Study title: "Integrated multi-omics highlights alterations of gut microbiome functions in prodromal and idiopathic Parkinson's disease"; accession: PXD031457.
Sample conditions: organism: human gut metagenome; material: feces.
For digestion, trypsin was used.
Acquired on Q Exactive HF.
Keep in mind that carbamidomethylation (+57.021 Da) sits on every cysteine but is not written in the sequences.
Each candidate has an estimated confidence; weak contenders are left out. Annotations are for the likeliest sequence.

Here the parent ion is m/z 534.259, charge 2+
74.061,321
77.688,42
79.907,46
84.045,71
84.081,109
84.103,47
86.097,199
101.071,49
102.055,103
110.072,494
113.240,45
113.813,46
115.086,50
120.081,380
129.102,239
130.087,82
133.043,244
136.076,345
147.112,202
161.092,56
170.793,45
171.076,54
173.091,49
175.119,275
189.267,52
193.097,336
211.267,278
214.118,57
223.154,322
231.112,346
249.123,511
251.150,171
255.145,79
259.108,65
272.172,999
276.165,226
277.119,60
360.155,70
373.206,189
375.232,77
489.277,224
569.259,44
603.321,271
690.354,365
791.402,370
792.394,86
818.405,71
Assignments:
249.12 → a2
120.08 → imm(F)
791.40 → y7
690.35 → y6
74.06 → imm(T)
175.12 → y1
603.32 → y5
276.17 → y2
489.28 → y4
102.06 → a1
375.23 → y3
84.05 → imm(E-H2O)
360.16 → b3-H2O
259.11 → b2-H2O
277.12 → b2
Call: EFTSNNVTR (99%)
Modified residues: none
Molecular formula: C44H70N14O17
Matched intensity: 38%
Cleavages seen: 7 of 8
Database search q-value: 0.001
Neutral mass: 1066.503 Da